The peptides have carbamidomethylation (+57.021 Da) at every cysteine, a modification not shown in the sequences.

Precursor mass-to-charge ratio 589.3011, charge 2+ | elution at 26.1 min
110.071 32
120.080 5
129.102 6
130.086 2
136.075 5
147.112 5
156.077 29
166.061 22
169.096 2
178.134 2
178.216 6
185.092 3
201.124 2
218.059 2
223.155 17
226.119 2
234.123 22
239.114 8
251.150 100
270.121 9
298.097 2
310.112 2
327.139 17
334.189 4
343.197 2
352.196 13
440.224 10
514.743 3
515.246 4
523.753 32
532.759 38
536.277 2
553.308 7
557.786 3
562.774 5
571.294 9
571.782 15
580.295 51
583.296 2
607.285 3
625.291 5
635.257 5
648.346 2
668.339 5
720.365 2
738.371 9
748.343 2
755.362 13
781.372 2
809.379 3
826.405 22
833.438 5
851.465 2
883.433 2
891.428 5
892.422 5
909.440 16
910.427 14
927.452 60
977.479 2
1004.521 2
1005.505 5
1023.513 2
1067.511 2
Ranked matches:
#1 LHTASDLLGNH - 99%
Mods: none
Error: -0.9 ppm
Bonds covered: 10 of 10
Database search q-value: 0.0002
Measured neutral mass: 1176.588 Da
Residues the ladder does not order: none
Peak annotations:
110.071 32 imm H
120.080 5 n/a
129.102 6 n/a
130.086 2 n/a
136.075 5 n/a
147.112 5 n/a
156.077 29 y1
166.061 22 n/a
169.096 2 n/a
178.134 2 n/a
178.216 6 n/a
185.092 3 n/a
201.124 2 n/a
218.059 2 n/a
223.155 17 a2
226.119 2 n/a
234.123 22 n/a
239.114 8 internal HT
251.150 100 b2
270.121 9 y2
298.097 2 n/a
310.112 2 y3-NH3
327.139 17 y3
334.189 4 b3-H2O
343.197 2 n/a
352.196 13 b3
440.224 10 y4
514.743 3 n/a
515.246 4 n/a
523.753 32 y10-H2O++
532.759 38 y10++
536.277 2 y5-NH3
553.308 7 y5
557.786 3 n/a
562.774 5 n/a
571.294 9 n/a
571.782 15 n/a
580.295 51 p-H2O++
583.296 2 n/a
607.285 3 b6-H2O
625.291 5 b6
635.257 5 n/a
648.346 2 n/a
668.339 5 y6
720.365 2 b7-H2O
738.371 9 b7
748.343 2 n/a
755.362 13 y7
781.372 2 n/a
809.379 3 y8-NH3
826.405 22 y8
833.438 5 b8-H2O
851.465 2 b8
883.433 2 n/a
891.428 5 n/a
892.422 5 n/a
909.440 16 y9-H2O
910.427 14 y9-NH3
927.452 60 y9
977.479 2 n/a
1004.521 2 b10-H2O
1005.505 5 b10-NH3
1023.513 2 n/a
1067.511 2 n/a

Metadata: Conditions of this sample: run type: standard; material: synthetic tryptic peptide pool. MS2 spectra: HCD, acquired on Orbitrap Fusion ETD. The sample consists of synthetic peptides.